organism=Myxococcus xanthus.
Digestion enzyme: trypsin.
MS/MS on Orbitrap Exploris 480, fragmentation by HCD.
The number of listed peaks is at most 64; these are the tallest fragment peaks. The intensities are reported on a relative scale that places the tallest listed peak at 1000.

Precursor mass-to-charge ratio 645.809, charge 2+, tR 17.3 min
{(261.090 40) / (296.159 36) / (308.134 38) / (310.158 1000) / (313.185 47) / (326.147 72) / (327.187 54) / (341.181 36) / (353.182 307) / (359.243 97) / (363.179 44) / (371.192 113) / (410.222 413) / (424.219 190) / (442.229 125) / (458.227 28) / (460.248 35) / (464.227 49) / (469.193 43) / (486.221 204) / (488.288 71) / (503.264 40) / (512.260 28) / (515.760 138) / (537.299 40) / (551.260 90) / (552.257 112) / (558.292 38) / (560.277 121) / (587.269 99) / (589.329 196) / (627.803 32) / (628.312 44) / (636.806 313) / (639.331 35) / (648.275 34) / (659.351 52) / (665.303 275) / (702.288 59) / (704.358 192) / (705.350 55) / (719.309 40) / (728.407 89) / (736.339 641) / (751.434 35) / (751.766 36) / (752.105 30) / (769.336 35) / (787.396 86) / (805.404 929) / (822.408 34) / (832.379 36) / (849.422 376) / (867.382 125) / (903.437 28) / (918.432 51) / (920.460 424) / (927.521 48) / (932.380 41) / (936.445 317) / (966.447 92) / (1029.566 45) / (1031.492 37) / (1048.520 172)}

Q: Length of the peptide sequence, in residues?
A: Peptide length = 9 residues.

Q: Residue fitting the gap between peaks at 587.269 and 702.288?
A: The gap is 115.019, which matches aspartate (D), residue mass 115.027.

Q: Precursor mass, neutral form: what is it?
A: 1289.603 Da, from (m/z − 1.00728) × 2.

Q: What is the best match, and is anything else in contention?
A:
1) K[+226.0776]MTDTELAR | fairly high

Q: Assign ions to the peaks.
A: y3 at 359.243 | y4 at 488.288 | y5 at 589.329 | y6 at 704.358 | y7 at 805.404 | y8 at 936.445 | b2 at 486.221 | b3 at 587.269 | b4 at 702.288 | b6 at 932.380 | y7-H2O at 787.396 | y8-H2O at 918.432 | b2-NH3 at 469.193 | a1 at 327.187 | a2 at 458.227 | prec-H2O++ at 636.806

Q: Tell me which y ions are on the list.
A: y3, y4, y5, y6, y7 and y8.

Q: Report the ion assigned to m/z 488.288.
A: m/z 488.288 is labelled y4, which refers to the last 4 residues (ELAR), charge 1+.

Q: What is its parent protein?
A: Encapsulin nanocompartment cargo protein EncC (encC, Q1D3Y8), residues 14 to 22.

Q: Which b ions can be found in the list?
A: b2, b3, b4 and b6.